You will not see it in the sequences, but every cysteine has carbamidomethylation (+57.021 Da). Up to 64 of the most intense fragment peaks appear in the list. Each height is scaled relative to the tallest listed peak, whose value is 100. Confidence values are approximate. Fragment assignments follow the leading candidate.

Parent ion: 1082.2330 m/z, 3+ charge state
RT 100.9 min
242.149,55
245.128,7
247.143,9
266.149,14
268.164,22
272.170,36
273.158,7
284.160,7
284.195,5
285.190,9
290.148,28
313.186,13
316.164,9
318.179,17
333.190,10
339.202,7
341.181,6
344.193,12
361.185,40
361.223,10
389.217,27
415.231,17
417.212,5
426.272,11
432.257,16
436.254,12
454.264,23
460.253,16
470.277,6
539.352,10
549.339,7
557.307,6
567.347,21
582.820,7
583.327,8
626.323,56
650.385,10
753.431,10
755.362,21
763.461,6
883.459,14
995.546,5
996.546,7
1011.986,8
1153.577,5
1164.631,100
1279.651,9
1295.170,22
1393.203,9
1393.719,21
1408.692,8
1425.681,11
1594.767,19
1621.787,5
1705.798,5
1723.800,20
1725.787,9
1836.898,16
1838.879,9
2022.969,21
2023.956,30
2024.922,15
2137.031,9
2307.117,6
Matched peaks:
- 272.170: y2+
- 626.323: y5+
- 755.362: y6+
- 883.459: y7+
- 1164.631: y10+
- 582.820: y10++
- 1279.651: y11+
- 1408.692: y12+
- 1594.767: y14+
- 1723.800: y15+
- 1836.898: y16+
- 2022.969: y17+
- 1011.986: y17++
- 1153.577: y20++
- 1295.170: y23++
- 1393.203: y25++
- 242.149: b3+
- 389.217: b4+
- 460.253: b5+
- 557.307: b6+
- 753.431: b8+
- 996.546: b11+
- 1705.798: y15-H2O+
- 361.223: a4+
- 432.257: a5+
- 247.143: internal VF
- 266.149: internal VPS-H2O
- 268.164: internal APV
- 284.160: internal VPS
- 284.195: internal GLI
- 316.164: internal FAP
- 318.179: internal AVF
- 341.181: internal PSVG
- 415.231: internal VFAP
- 454.264: internal PSVGL
- 470.277: internal GLIW
- 567.347: internal PSVGLI
- 2023.956: y17+ isotope
Putative peptide: AAVFAPVPSVGLIWIEGEEDPALKEPQEPR
Match probability: 99%
PTMs: none | Mass error: -1.4 ppm | Intensity explained: 71% | Precursor neutral mass: 3243.677 Da

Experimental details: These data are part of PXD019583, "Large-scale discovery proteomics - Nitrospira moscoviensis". The sample material stems from Nitrospira moscoviensis. The sample: run type: fraction series; strain: M-1; genome: NZ_CP011801.1; material: cells; medium: NOB mineral salts medium with nitrite; setting: membrane bioreactor, steady state; extract: soluble protein fraction, high pH reversed-phase fractionated; fraction: high pH fraction 6. enzyme=trypsin. The instrument used was Q Exactive.